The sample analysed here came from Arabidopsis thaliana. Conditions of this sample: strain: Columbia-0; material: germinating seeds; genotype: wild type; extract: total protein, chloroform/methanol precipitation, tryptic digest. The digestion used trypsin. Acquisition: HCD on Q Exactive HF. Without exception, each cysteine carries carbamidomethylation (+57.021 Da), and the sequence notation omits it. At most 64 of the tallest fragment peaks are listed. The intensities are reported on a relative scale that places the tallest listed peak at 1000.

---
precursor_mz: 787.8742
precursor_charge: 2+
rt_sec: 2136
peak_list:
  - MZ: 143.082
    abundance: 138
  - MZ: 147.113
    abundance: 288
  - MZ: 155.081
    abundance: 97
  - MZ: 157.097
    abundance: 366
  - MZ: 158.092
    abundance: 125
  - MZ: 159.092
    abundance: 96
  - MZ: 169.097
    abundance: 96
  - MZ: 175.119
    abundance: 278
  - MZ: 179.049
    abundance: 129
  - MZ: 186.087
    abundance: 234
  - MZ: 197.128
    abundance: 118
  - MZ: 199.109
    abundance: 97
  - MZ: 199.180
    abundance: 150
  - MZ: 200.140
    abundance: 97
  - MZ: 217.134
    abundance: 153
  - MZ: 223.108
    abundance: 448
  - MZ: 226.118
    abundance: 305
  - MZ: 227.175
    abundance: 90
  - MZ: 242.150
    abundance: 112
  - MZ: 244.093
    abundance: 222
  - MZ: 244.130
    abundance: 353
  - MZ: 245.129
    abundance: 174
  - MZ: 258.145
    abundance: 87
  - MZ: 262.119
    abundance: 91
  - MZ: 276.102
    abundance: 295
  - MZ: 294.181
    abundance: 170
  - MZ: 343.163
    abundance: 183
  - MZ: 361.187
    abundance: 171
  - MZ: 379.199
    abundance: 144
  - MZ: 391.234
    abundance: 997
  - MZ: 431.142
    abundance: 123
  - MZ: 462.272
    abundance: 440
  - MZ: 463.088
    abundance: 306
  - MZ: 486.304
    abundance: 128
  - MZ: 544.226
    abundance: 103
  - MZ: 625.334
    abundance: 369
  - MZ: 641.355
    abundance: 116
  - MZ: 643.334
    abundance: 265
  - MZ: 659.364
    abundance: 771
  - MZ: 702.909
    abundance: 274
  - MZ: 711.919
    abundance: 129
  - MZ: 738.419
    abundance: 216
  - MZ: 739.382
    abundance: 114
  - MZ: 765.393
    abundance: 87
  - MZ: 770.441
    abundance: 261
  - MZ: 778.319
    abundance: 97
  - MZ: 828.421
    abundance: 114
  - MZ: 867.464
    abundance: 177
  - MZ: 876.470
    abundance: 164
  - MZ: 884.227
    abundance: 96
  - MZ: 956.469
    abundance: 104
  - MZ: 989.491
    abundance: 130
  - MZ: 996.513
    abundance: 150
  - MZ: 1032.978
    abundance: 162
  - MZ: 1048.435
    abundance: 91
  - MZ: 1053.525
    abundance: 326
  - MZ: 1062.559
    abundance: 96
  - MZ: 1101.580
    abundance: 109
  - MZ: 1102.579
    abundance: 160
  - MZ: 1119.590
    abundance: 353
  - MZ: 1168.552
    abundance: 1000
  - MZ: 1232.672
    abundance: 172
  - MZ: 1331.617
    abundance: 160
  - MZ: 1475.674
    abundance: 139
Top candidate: VGSYN[Deamidated]GEEIYAPFK (secure)
Modified residues: deamidation on N5
Error: +2.4 ppm
Intensity explained: 40%
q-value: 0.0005
Measured neutral mass: 1573.734 Da
What each peak is:
147.113,y1+
294.181,y2+
391.234,y3+
462.272,y4+
625.334,y5+
738.419,y6+
867.464,y7+
996.513,y8+
1053.525,y9+
1168.552,y10+
1331.617,y11+
1475.674,y13+
157.097,b2+
244.130,b3+
226.118,b3-H2O+
431.142,internal N[Deamidated]GEE